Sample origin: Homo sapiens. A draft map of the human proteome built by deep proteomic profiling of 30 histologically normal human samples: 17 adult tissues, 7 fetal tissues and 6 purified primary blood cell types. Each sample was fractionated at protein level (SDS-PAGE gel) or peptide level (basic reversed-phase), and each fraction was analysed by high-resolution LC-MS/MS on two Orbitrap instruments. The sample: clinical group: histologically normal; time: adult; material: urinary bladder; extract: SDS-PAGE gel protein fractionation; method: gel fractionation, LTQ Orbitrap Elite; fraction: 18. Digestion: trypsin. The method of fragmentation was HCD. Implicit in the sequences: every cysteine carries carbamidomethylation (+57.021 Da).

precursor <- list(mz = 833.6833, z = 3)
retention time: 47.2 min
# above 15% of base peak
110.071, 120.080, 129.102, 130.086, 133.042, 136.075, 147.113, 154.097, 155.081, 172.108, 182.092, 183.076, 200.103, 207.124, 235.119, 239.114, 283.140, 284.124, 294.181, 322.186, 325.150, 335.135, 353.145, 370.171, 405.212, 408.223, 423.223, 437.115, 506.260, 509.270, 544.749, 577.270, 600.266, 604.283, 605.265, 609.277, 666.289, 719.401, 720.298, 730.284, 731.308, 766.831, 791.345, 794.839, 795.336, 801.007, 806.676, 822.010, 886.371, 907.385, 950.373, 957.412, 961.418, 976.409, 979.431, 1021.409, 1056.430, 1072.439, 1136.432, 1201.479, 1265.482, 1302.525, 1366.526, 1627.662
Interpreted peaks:
294.18  y2
110.07  Imm-H
235.12  int. PH
172.11  a2
200.10  b2
731.31  b13-NH3++
957.41  y8-CH4SO
129.10  y1-H2O
1072.44  y9-CH4SO
182.09  b2-H2O
147.11  y1
1302.53  y11-CH4SO
1021.41  y8
605.27  b6-NH3
950.37  y7
886.37  y7-CH4SO
370.17  b4-H2O
120.08  Imm-F
795.34  b15-NH3++
1265.48  y10
1366.53  y11
136.08  Imm-Y
604.28  b6-H2O
130.09  y1-NH3
666.29  y5-CH4SO
506.26  y4-CH4SO
207.12  int. PH-CO
1136.43  y9
405.21  y3-H2O
979.43  b9-NH3
1201.48  y10-CH4SO
437.12  int. CM(ox)E
730.28  y5
284.12  b3-NH3
609.28  int. PHWST
183.08  b2-NH3
283.14  b3-H2O
1627.66  y14-CH4SO
794.84  b15-H2O++
791.35  b7-NH3
239.11  int. TH
423.22  y3
1056.43  y17++
133.04  Imm-C(cam)
Leading candidate: QATSPHWSTHTEDAGYCM(ox)EFK - 99%
PTMs: oxidation on M18 | Elemental formula: C107H151N29O37S2 | Calculated monoisotopic mass: 2498.0267 Da | Precursor error: +0.5 ppm | Intensity explained: 75% | Measured neutral mass: 2498.028 Da | Order not fixed by the main ion series: Q1-A2, T3-S4, P5-H10, G15-Y16, C17-M18